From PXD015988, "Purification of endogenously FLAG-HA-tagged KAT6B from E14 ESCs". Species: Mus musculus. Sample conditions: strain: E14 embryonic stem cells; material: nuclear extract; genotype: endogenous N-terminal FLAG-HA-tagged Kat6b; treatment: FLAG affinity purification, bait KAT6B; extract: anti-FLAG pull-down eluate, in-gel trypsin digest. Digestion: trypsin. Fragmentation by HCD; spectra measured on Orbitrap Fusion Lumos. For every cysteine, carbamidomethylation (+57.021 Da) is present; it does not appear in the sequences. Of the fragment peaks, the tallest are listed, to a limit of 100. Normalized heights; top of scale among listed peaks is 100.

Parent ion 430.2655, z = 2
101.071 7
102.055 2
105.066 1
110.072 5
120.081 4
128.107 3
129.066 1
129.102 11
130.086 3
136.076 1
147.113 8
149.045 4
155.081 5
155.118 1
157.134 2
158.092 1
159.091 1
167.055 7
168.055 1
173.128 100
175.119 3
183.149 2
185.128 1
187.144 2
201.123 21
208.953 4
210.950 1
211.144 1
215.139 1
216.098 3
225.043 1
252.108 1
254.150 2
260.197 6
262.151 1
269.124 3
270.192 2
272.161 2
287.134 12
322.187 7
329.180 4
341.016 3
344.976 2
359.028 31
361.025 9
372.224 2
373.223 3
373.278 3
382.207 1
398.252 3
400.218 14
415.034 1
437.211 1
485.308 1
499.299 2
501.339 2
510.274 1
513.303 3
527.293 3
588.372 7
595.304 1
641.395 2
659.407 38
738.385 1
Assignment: SLASQLIK - firm
Molecular formula: C38H70N10O12
Intensity explained: 65%
Cleavages seen: 6 of 7
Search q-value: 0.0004
Protein: HEAT repeat-containing protein 1 (Heatr1, G3X9B1)
Protein positions: 281-288
Organism: Mus musculus
Neutral mass: 858.516 Da
Order not fixed by the main ion series: S1-L2
Explained peaks: 101.071 Imm-Q, 129.102 y1-18, 130.086 y1-17, 147.113 y1, 157.134 int LA-28, 173.128 a2, 185.128 int LA, 201.123 b2, 216.098 int SQ, 254.150 b3-18, 260.197 y2, 269.124 int ASQ-18, 272.161 b3, 287.134 int ASQ, 329.180 int SQL, 373.278 y3, 400.218 int LASQ, 501.339 y4, 588.372 y5, 641.395 y6-18, 659.407 y6
Probable second peptide in the scan: RLQEPNLDFR (3+), giving 175.119 y1, 270.192 b2, 322.187 y2, 398.252 b3, 437.211 y3, 527.293 b4, 738.385 b6